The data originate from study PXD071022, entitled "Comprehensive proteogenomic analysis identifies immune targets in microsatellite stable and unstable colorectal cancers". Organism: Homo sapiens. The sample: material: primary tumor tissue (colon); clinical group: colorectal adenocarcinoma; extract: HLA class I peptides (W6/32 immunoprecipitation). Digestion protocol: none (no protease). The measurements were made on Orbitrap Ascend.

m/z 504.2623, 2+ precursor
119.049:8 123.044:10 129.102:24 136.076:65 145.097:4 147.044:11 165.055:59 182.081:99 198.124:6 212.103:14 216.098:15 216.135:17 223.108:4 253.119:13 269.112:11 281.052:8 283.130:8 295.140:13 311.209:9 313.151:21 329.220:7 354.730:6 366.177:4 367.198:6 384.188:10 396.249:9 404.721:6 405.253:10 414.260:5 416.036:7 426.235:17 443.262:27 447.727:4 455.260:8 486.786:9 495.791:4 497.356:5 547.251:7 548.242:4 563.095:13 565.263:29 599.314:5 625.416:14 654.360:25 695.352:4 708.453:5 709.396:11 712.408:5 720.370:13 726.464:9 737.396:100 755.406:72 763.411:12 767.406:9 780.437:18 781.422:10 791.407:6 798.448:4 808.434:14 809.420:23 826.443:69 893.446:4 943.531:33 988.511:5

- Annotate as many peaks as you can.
  136.076 Imm-Y | 182.081 y1 | 198.124 b2-H2O | 212.103 int. NP | 216.098 int. NT | 216.135 b2 | 253.119 y2 | 295.140 int. PNT-H2O | 311.209 b3-H2O | 313.151 int. PNT | 329.220 b3 | 384.188 int. PNTA | 404.721 b8-H2O 2+ | 426.235 b4-NH3 | 443.262 b4 | 547.251 y5-H2O | 565.263 y5 | 654.360 b6 | 737.396 b7-H2O | 755.406 b7 | 798.448 a8 | 808.434 b8-H2O | 809.420 b8-NH3 | 826.443 b8

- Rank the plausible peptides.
  #1 SKINPNTAY: secure, 99%

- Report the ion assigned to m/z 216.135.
  m/z 216.135 = b2; the first 2 residues (SK), charge 1+.

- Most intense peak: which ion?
  m/z 737.396 is due to b7-H2O, that is, the first 7 residues (SKINPNT), charge 1+ after loss of water.

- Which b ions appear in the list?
  b2, b3, b4, b6, b7 and b8.

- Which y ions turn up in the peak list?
  y1, y2 and y5.